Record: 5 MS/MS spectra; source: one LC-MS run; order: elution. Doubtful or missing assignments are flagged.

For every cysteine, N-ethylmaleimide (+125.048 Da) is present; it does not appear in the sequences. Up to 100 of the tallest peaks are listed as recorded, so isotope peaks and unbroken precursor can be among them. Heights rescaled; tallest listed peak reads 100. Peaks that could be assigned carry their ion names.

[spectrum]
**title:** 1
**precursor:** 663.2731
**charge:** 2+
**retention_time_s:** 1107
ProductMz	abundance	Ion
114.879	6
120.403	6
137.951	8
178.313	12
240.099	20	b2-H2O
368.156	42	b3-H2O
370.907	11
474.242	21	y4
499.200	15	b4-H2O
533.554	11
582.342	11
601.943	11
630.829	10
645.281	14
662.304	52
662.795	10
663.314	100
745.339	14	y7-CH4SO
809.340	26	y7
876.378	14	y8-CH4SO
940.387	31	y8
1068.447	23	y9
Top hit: EQQMMGM(ox)NQGR (55%) / EQQMM(ox)GMNQGR (30%)
These differ only in where the modification sits.

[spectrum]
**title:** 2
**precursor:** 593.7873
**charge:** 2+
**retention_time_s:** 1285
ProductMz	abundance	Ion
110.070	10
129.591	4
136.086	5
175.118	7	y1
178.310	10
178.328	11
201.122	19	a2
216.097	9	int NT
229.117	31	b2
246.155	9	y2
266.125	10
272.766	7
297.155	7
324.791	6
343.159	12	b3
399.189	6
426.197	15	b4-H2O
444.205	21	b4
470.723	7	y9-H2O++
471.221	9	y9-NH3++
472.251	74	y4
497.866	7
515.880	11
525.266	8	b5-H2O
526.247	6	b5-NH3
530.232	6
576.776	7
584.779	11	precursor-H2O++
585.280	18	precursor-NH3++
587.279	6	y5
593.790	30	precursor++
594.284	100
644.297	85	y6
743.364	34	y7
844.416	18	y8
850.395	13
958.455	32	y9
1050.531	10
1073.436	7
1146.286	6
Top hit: VENTVGDPEAR (99%)
Explained intensity: 65%; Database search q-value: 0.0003

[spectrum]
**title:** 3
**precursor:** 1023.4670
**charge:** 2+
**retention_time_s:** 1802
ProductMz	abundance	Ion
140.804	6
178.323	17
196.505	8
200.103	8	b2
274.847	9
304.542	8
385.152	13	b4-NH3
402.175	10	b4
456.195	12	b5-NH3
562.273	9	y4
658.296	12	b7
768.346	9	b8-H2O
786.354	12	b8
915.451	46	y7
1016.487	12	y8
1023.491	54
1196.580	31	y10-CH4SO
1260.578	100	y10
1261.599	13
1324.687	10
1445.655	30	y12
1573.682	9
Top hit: QAMAAQGQPM(ox)TPQQMQQR (90%)
Explained intensity: 69%; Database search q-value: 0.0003

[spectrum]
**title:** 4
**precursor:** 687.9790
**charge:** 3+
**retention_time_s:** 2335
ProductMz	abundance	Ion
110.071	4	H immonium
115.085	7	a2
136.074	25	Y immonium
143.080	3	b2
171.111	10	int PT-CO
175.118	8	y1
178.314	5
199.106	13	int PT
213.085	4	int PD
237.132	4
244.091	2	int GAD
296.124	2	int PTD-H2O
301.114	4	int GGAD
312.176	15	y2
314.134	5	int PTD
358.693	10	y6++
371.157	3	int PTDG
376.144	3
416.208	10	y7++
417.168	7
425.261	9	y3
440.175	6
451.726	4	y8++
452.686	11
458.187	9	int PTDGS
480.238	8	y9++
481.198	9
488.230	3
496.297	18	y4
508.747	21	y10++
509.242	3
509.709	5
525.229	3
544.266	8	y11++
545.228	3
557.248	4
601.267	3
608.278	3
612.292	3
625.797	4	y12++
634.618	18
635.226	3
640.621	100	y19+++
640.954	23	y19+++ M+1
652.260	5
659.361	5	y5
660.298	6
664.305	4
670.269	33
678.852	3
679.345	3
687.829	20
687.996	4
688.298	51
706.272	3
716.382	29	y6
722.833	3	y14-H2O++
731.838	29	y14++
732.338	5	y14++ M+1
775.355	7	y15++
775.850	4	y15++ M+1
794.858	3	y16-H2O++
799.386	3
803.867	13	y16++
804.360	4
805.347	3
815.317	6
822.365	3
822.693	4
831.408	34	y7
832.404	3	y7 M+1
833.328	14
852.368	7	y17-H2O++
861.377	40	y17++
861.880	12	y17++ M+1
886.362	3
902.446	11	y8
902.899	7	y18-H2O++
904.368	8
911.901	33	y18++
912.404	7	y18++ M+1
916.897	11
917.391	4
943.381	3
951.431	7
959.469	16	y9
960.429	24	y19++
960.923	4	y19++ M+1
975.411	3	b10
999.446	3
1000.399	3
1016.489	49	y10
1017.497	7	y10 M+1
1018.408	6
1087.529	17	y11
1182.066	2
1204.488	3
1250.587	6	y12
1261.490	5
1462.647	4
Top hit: AAPTDGSPDYAGGADGYAIHR (99%)
Explained intensity: 69%; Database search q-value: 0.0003

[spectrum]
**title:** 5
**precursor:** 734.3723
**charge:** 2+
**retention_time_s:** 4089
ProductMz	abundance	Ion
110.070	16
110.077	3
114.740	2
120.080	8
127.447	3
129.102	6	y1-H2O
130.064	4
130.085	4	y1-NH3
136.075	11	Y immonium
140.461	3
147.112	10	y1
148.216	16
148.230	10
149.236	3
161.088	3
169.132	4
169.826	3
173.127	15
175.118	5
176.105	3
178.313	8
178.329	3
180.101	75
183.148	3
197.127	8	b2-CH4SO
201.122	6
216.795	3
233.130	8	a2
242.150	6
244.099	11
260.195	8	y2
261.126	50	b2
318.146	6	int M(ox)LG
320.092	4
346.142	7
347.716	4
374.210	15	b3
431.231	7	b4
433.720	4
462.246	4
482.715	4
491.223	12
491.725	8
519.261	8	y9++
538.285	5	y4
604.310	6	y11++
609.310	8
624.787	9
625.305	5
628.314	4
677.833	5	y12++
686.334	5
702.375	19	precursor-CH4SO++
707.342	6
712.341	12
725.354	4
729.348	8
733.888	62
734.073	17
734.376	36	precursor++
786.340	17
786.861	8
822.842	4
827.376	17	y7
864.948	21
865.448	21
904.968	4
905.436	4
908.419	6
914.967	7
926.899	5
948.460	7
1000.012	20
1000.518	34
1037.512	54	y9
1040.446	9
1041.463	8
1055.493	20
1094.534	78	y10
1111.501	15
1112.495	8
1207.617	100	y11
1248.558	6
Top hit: LM(ox)LGPIDSSYDLK (99%)
Explained intensity: 42%; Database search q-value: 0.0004

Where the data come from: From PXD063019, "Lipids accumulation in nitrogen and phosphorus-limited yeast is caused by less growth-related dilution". Organisms in this study: Yarrowia lipolytica and Rhodotorula toruloides. Sample conditions: strain: IFO0880; material: cells; method: label-free data-dependent acquisition, Orbitrap Fusion Lumos. Digestion was done with trypsin. MS/MS fragmentation: HCD.